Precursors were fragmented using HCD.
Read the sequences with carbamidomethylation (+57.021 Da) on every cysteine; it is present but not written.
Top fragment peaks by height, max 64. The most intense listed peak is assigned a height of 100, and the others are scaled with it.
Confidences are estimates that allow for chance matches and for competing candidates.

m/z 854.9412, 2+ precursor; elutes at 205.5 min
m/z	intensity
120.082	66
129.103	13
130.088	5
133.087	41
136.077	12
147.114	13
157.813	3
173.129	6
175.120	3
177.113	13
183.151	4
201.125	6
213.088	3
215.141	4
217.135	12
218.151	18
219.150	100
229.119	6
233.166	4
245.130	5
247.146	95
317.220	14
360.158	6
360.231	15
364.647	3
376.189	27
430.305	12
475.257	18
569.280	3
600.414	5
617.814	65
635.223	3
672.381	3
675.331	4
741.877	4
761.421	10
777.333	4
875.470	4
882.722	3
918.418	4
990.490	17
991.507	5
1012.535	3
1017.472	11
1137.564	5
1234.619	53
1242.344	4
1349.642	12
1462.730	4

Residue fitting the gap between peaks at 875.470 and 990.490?
A residue mass of 115.027, that of aspartate (D), matches the observed gap of 115.020.

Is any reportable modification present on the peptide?
Yes. What should be reported: deamidation on N8.

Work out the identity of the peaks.
120.082,immonium F
129.103,y1-18
130.088,y1-17
147.114,y1
201.125,y2-17
213.088,int DP
217.135,int PF-28
218.151,y2
219.150,a2
229.119,int LD
245.130,int PF
247.146,b2
317.220,y3
360.158,int DPF
360.231,b3
376.189,int FLD
430.305,y4
475.257,b4
569.280,y10^2
600.414,y6
617.814,y11^2
675.331,y12^2
875.470,y8
990.490,y9
1137.564,y10
1234.619,y11
1349.642,y12
1462.730,y13

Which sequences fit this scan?
- VFLDPFDN(deam)CGLIVAK - 99%

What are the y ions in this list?
y1, y2, y3, y4, y6, y8, y9, y10, y11, y12 and y13.

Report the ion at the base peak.
m/z 219.150 corresponds to a2, i.e. the first 2 residues (VF), charge 1+, minus CO.

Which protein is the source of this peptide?
UDP-glucuronosyltransferase 1A9 (UGT1A9, O60656), residues 145 to 159.

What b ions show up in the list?
b2, b3 and b4.